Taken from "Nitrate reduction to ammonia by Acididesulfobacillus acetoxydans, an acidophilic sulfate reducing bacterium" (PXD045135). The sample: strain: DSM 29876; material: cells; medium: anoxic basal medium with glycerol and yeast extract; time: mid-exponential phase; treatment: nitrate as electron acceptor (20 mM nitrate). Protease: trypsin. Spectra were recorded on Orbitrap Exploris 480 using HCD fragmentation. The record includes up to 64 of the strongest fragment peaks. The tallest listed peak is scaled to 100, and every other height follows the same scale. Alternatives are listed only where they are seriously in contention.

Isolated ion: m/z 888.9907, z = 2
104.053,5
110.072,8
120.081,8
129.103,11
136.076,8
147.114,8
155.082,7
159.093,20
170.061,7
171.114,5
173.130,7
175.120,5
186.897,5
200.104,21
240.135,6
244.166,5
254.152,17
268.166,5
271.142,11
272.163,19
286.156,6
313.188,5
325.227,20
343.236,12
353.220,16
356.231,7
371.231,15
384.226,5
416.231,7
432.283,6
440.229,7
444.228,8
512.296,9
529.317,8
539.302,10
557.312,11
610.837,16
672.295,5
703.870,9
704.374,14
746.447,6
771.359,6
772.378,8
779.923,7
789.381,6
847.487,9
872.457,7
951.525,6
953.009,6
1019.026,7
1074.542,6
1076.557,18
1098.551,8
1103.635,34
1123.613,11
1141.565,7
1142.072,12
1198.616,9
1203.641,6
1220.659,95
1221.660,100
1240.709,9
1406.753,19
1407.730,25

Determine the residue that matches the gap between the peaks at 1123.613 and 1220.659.
The gap amounts to 97.046; the matching residue is proline (P) at residue mass 97.053.

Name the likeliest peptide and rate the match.
LGTVWPEFTNTVLATK
Assignment confidence: very strong

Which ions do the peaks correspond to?
- y1, 147.11
- y4, 432.28
- y7, 746.45
- y8, 847.49
- y10, 1123.61
- y11, 1220.66
- y11^2+, 610.84
- y12, 1406.75
- y12^2+, 703.87
- b2, 171.11
- b3, 272.16
- b4, 371.23
- b5, 557.31
- y1-H2O, 129.10
- y11-NH3, 1203.64
- b3-H2O, 254.15
- b4-H2O, 353.22
- b5-H2O, 539.30
- a3, 244.17
- a4, 343.24
- a5, 529.32
- internal GTVW, 444.23
- Imm-F, 120.08
- Imm-W, 159.09
- y12^2+ isotope, 704.37
- y11 isotope, 1221.66
Likely also present: AGAALMDMEFLQFHPTAIHLAGAPR [z=3] - y1 175.12, b3 200.10, b4 271.14, b5 384.23, y11 1103.64, y12 1240.71